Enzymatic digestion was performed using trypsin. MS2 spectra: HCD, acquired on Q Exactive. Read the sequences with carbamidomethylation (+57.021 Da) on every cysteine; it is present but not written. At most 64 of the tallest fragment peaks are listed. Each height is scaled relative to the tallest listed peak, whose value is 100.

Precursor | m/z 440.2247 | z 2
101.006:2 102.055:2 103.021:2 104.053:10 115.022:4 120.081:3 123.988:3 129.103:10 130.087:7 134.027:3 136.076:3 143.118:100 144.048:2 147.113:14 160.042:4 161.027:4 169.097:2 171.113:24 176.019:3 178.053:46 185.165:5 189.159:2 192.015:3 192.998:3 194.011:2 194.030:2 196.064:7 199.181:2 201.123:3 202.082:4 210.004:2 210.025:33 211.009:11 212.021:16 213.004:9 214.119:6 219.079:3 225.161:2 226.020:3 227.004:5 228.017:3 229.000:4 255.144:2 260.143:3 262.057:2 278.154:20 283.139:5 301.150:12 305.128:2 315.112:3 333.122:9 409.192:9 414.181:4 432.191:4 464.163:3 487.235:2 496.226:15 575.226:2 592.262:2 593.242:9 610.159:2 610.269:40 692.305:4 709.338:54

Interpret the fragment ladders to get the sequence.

Neutral precursor mass: 878.435 Da, from m/z 440.2247 at charge 2+.

Here is the y series, read from the C-terminus and starting from water plus a proton (19.018):
y1 147.113: +128.095 = K
y2 278.154: +131.041 = M
y3 409.192: +131.038 = M
y4 496.226: +87.034 = S
y5 610.269: +114.043 = N
y6 709.338: +99.069 = V
Intact peptide (MH+) less the final y ion: 170.10 = possibly A + V, or G + L/I

The steps fix [170.10 Da]VNSMMK, where a mass stands for residues that they leave open.

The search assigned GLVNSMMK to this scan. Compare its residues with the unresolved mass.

170.10 = GL (calculated 170.106)
Its calculated mass is 878.435 Da, and the precursor gives 878.435.

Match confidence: confident
Marked peaks: 104.053 Imm-M; 129.103 y1-H2O; 130.087 y1-NH3; 143.118 a2; 147.113 y1; 171.113 b2; 202.082 internal NS; 214.119 internal VN; 219.079 internal SM; 260.143 y2-H2O; 278.154 y2; 283.139 internal VNS-H2O; 301.150 internal VNS; 315.112 internal NSM-H2O; 333.122 internal NSM; 409.192 y3; 432.191 internal VNSM; 464.163 internal NSMM; 496.226 y4; 592.262 y5-H2O; 593.242 y5-NH3; 610.269 y5; 692.305 y6-NH3; 709.338 y6